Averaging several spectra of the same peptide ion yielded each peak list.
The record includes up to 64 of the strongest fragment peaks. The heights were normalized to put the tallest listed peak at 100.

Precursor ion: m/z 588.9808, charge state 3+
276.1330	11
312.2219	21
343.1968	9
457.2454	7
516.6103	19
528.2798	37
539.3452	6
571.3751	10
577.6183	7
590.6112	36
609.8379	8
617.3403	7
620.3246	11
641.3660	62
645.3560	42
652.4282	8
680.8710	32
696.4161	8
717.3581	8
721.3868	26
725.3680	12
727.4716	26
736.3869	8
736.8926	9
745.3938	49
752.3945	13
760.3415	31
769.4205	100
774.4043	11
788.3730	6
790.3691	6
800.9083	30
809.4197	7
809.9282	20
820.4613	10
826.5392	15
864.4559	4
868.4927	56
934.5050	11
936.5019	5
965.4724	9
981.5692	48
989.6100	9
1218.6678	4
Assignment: FQEAADNYVRPLLTK
Confidence in the match: firm, 99%
Runners-up: none
Formula: C80H125N21O24
Fragment assignments:
276.1330	11 "b(2)"
312.2219	21 "?"
343.1968	9 "?"
457.2454	7 "?"
516.6103	19 "?"
528.2798	37 "?"
539.3452	6 "?"
571.3751	10 "y(5)"
577.6183	7 "?"
590.6112	36 "?"
609.8379	8 "y(10)++"
617.3403	7 "?"
620.3246	11 "?"
641.3660	62 "?"
645.3560	42 "y(11)++"
652.4282	8 "?"
680.8710	32 "y(12)++"
696.4161	8 "?"
717.3581	8 "?"
721.3868	26 "?"
725.3680	12 "?"
727.4716	26 "y(6)"
736.3869	8 "y(13)-H2O++"
736.8926	9 "y(13)-H2O++ isotope"
745.3938	49 "y(13)++"
752.3945	13 "?"
760.3415	31 "?"
769.4205	100 "?"
774.4043	11 "?"
788.3730	6 "?"
790.3691	6 "?"
800.9083	30 "b(14)-H2O++"
809.4197	7 "y(14)++"
809.9282	20 "?"
820.4613	10 "?"
826.5392	15 "y(7)"
864.4559	4 "?"
868.4927	56 "?"
934.5050	11 "?"
936.5019	5 "?"
965.4724	9 "?"
981.5692	48 "?"
989.6100	9 "y(8)"
1218.6678	4 "y(10)"

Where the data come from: Sample source (organism): Zea mays. Precursors were fragmented using CID.